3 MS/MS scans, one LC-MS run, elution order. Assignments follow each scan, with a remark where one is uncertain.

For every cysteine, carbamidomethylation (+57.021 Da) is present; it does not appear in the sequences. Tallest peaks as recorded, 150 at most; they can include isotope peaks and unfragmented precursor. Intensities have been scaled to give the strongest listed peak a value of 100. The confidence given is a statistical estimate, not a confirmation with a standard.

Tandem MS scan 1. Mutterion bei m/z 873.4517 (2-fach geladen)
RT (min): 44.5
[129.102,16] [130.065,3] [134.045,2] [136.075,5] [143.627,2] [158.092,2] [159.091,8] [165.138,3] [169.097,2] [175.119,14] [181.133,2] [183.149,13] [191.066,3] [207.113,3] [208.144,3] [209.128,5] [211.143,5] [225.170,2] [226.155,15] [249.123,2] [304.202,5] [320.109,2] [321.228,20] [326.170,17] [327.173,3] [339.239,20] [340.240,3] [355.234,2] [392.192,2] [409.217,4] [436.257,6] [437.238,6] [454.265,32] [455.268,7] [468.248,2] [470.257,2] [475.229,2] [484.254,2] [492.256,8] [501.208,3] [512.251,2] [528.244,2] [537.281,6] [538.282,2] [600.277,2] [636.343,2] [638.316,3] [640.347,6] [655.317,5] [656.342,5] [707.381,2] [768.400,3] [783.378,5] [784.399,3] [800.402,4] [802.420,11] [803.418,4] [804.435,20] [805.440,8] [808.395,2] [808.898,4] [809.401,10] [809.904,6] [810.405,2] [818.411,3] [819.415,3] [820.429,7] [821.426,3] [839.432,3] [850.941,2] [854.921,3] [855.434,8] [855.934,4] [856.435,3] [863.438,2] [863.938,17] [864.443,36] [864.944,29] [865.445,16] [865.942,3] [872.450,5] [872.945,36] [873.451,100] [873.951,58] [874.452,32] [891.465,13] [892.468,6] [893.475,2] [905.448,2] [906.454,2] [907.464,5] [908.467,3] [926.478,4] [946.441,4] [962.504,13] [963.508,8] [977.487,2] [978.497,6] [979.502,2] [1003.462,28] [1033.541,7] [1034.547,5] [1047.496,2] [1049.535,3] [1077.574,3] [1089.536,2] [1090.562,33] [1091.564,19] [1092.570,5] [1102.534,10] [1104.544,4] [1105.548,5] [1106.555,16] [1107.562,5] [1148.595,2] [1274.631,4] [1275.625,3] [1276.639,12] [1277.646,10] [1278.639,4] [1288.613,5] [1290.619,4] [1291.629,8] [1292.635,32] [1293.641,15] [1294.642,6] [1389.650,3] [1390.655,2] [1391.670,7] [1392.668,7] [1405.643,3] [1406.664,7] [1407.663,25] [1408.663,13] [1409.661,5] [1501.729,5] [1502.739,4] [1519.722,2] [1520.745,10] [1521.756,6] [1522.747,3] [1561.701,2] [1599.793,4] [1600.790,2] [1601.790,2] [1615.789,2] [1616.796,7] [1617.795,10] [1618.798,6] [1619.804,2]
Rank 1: KPIDW(ox)GAASPAVQSFR (0.60); else KPIDWGAASP(ox)AVQSFR (0.10)
Same sequence; the site is what is uncertain.
Observed mass: 1744.889 Da
Explained peaks (first sequence): 175.119 (y(1)+), 409.217 (y(3)+), 537.281 (y(4)+), 636.343 (y(5)+), 707.381 (y(6)+), 804.435 (y(7)+), 891.465 (y(8)+), 962.504 (y(9)+), 1033.541 (y(10)+), 1090.562 (y(11)+), 1292.635 (y(12)+), 1407.663 (y(13)+), 1520.745 (y(14)+), 1617.795 (y(15)+), 809.401 (y(15)++), 226.155 (b(2)+), 339.239 (b(3)+), 454.265 (b(4)+), 656.342 (b(5)+), 784.399 (b(7)+), 855.434 (b(8)+), 158.092 (y(1)-NH3+), 392.192 (y(3)-NH3+), 1274.631 (y(12)-H2O+), 1389.650 (y(13)-H2O+), 1599.793 (y(15)-H2O+), 800.402 (y(15)-H2O++), 208.144 (b(2)-H2O+), 209.128 (b(2)-NH3+), 321.228 (b(3)-H2O+), 436.257 (b(4)-H2O+), 437.238 (b(4)-NH3+), 864.443 (precursor-H2O++), 873.451 (precursor++), 169.097 (int PA), 183.149 (int PI-CO), 211.143 (int PI), 326.170 (int PID), 528.244 (int PIDW(ox)), 159.091 (Imm-W), 327.173 (int PID iso1), 340.240 (b(3)+ iso1), 455.268 (b(4)+ iso1), 538.282 (y(4)+ iso1), 805.440 (y(7)+ iso1), 809.904 (y(15)++ iso1), 810.405 (y(15)++ iso2), 856.435 (b(8)+ iso1), 864.944 (precursor-H2O++ iso1), 865.445 (precursor-H2O++ iso2), 865.942 (precursor-H2O++ iso3), 873.951 (precursor++ iso1), 874.452 (precursor++ iso2), 892.468 (y(8)+ iso1), 893.475 (y(8)+ iso2), 963.508 (y(9)+ iso1), 1034.547 (y(10)+ iso1), 1091.564 (y(11)+ iso1), 1092.570 (y(11)+ iso2), 1275.625 (y(12)-H2O+ iso1), 1293.641 (y(12)+ iso1), 1294.642 (y(12)+ iso2), 1390.655 (y(13)-H2O+ iso1), 1408.663 (y(13)+ iso1), 1409.661 (y(13)+ iso2), 1521.756 (y(14)+ iso1), 1522.747 (y(14)+ iso2), 1600.790 (y(15)-H2O+ iso1), 1601.790 (y(15)-H2O+ iso2), 1618.798 (y(15)+ iso1), 1619.804 (y(15)+ iso2)

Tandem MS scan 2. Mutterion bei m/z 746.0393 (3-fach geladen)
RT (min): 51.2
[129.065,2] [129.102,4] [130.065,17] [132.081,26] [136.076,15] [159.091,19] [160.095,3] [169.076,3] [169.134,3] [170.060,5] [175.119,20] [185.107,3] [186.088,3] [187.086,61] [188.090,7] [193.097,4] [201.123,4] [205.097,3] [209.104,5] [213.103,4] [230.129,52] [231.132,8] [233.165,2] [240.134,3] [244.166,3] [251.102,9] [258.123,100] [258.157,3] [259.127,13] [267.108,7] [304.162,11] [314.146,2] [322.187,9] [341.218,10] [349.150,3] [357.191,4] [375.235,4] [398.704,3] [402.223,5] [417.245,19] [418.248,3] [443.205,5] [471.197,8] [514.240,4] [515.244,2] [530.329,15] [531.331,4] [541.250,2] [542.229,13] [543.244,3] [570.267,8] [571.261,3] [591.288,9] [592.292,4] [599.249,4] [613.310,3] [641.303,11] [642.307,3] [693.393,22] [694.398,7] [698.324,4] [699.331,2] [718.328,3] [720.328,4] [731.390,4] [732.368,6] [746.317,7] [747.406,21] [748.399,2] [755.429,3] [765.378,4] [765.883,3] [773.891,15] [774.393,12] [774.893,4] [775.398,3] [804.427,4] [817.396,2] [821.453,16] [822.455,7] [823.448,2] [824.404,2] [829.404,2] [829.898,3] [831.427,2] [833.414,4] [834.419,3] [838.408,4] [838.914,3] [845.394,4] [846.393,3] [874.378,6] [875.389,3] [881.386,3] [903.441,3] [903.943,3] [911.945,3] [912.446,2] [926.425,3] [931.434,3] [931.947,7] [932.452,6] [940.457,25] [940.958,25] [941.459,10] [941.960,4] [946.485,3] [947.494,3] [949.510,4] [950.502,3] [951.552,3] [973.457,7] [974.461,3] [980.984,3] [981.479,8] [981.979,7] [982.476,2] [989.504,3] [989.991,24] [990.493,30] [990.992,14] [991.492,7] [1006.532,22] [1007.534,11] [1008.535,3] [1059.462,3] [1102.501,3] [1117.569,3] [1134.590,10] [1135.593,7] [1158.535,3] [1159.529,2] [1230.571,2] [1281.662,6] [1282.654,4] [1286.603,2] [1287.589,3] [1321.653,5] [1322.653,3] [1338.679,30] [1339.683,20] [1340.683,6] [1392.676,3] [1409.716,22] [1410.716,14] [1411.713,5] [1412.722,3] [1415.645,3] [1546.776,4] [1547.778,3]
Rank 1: AWVGFEHAGFQGQQYILER (0.99)
Chemical formula: C104H146N28O28 | Precursor error: +4.4 ppm | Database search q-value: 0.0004 | Organism: Homo sapiens | Observed mass: 2235.096 Da | Cleavage: one end was not made by the enzyme
Explained peaks: 175.119 (y(1)+), 304.162 (y(2)+), 417.245 (y(3)+), 530.329 (y(4)+), 693.393 (y(5)+), 821.453 (y(6)+), 949.510 (y(7)+), 1006.532 (y(8)+), 1134.590 (y(9)+), 1281.662 (y(10)+), 1338.679 (y(11)+), 1409.716 (y(12)+), 1546.776 (y(13)+), 773.891 (y(13)++), 838.408 (y(14)++), 911.945 (y(15)++), 940.457 (y(16)++), 989.991 (y(17)++), 258.123 (b(2)+), 357.191 (b(3)+), 1102.501 (b(10)+), 1230.571 (b(11)+), 1287.589 (b(12)+), 1415.645 (b(13)+), 804.427 (y(6)-NH3+), 402.223 (y(6)-H2O++), 989.504 (y(8)-NH3+), 1117.569 (y(9)-NH3+), 1321.653 (y(11)-NH3+), 765.378 (y(13)-NH3++), 829.404 (y(14)-H2O++), 829.898 (y(14)-NH3++), 903.441 (y(15)-NH3++), 931.947 (y(16)-NH3++), 980.984 (y(17)-H2O++), 981.479 (y(17)-NH3++), 230.129 (a(2)+), 129.065 (int AG), 186.088 (int QG), 205.097 (int GF), 209.104 (int HA), 267.108 (int EH), 314.146 (int QGQ), 471.197 (int GFEH), 136.076 (Imm-Y), 159.091 (Imm-W), 160.095 (Imm-W iso1), 231.132 (a(2)+ iso1), 259.127 (b(2)+ iso1), 418.248 (y(3)+ iso1), 531.331 (y(4)+ iso1), 694.398 (y(5)+ iso1), 765.883 (y(13)-NH3++ iso1), 774.393 (y(13)++ iso1), 774.893 (y(13)++ iso2), 775.398 (y(13)++ iso3), 822.455 (y(6)+ iso1), 838.914 (y(14)++ iso1), 903.943 (y(15)-NH3++ iso1), 912.446 (y(15)++ iso1), 932.452 (y(16)-NH3++ iso1), 940.958 (y(16)++ iso1), 941.459 (y(16)++ iso2), 941.960 (y(16)++ iso3), 981.979 (y(17)-NH3++ iso1), 982.476 (y(17)-NH3++ iso2), 990.493 (y(17)++ iso1), 990.992 (y(17)++ iso2), 991.492 (y(17)++ iso3), 1007.534 (y(8)+ iso1), 1008.535 (y(8)+ iso2), 1135.593 (y(9)+ iso1), 1322.653 (y(11)-NH3+ iso1), 1339.683 (y(11)+ iso1), 1340.683 (y(11)+ iso2), 1410.716 (y(12)+ iso1), 1411.713 (y(12)+ iso2), 1412.722 (y(12)+ iso3), 1547.778 (y(13)+ iso1)

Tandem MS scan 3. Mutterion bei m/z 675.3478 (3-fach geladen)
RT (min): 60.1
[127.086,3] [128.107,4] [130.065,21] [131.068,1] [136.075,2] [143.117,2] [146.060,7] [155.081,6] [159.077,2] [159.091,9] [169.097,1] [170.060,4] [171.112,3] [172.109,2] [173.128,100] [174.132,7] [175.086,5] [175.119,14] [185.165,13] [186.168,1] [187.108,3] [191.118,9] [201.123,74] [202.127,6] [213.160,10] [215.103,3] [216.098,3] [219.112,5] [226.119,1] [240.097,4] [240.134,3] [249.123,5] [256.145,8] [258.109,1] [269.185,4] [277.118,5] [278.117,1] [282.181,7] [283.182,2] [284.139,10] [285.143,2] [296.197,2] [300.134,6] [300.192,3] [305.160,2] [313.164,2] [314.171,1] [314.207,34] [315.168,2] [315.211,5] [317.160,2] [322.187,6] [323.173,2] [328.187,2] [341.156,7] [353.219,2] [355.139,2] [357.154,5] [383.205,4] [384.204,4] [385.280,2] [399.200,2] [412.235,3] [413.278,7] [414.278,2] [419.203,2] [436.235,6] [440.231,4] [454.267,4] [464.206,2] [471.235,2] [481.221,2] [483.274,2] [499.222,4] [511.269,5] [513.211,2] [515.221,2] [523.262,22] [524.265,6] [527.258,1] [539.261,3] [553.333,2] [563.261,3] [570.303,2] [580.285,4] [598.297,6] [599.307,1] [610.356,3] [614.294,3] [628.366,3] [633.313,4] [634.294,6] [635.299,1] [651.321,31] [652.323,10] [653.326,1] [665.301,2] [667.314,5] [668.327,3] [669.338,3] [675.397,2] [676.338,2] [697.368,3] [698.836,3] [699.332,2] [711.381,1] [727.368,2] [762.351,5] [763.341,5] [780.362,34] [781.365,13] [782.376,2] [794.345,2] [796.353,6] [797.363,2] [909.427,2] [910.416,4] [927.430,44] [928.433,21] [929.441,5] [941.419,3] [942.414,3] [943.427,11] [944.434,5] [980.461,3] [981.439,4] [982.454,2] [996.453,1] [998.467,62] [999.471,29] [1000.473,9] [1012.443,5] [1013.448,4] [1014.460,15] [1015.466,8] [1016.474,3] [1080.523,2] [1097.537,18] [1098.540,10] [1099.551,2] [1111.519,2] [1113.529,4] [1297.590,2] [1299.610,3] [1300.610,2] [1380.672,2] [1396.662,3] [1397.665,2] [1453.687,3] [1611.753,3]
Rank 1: SIIVSAGPW(ox)VAFEQSNFR (0.65); else SIIVSAGP(ox)WVAFEQSNFR (0.10)
Same sequence; the site is what is uncertain.
Observed mass: 2023.022 Da
Explained peaks (first sequence): 175.119 (y(1)+), 322.187 (y(2)+), 436.235 (y(3)+), 523.262 (y(4)+), 651.321 (y(5)+), 780.362 (y(6)+), 927.430 (y(7)+), 998.467 (y(8)+), 1097.537 (y(9)+), 1299.610 (y(10)+), 1396.662 (y(11)+), 698.836 (y(11)++), 1453.687 (y(12)+), 1611.753 (y(14)+), 201.123 (b(2)+), 314.207 (b(3)+), 413.278 (b(4)+), 628.366 (b(7)+), 305.160 (y(2)-NH3+), 419.203 (y(3)-NH3+), 633.313 (y(5)-H2O+), 634.294 (y(5)-NH3+), 317.160 (y(5)-H2O++), 762.351 (y(6)-H2O+), 763.341 (y(6)-NH3+), 909.427 (y(7)-H2O+), 980.461 (y(8)-H2O+), 981.439 (y(8)-NH3+), 296.197 (b(3)-H2O+), 553.333 (b(6)-H2O+), 610.356 (b(7)-H2O+), 173.128 (a(2)+), 385.280 (a(4)+), 669.338 (precursor-H2O+++), 127.086 (int GP-CO), 143.117 (int VA-CO), 155.081 (int GP), 159.077 (int SA), 169.097 (int VS-H2O), 171.112 (int VA), 185.165 (int IV-CO), 187.108 (int VS), 191.118 (int AF-CO), 213.160 (int IV), 216.098 (int QS), 219.112 (int AF), 226.119 (int AGP), 240.097 (int EQ-H2O), 249.123 (int FE-CO), 258.109 (int EQ), 277.118 (int FE), 282.181 (int IVS-H2O), 300.134 (int PW(ox)), 300.192 (int IVS), 315.168 (int VSAG), 357.154 (int GPW(ox)), 399.200 (int PW(ox)V), 159.091 (Imm-W), 174.132 (a(2)+ iso1), 186.168 (int IV-CO iso1), 202.127 (b(2)+ iso1), 283.182 (int IVS-H2O iso1), 315.211 (b(3)+ iso1), 414.278 (b(4)+ iso1), 524.265 (y(4)+ iso1), 635.299 (y(5)-NH3+ iso1), 652.323 (y(5)+ iso1), 653.326 (y(5)+ iso2), 699.332 (y(11)++ iso1), 781.365 (y(6)+ iso1), 928.433 (y(7)+ iso1), 929.441 (y(7)+ iso2), 999.471 (y(8)+ iso1), 1000.473 (y(8)+ iso2), 1098.540 (y(9)+ iso1), 1099.551 (y(9)+ iso2), 1300.610 (y(10)+ iso1), 1397.665 (y(11)+ iso1)

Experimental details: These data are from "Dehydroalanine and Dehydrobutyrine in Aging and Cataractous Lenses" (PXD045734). Organism of origin: Homo sapiens. Sample details: material: lens fiber cells; extract: urea-insoluble fraction; lens region: inner nucleus. Enzyme used for proteolysis: trypsin. Fragmentation: HCD; instrument: Q Exactive.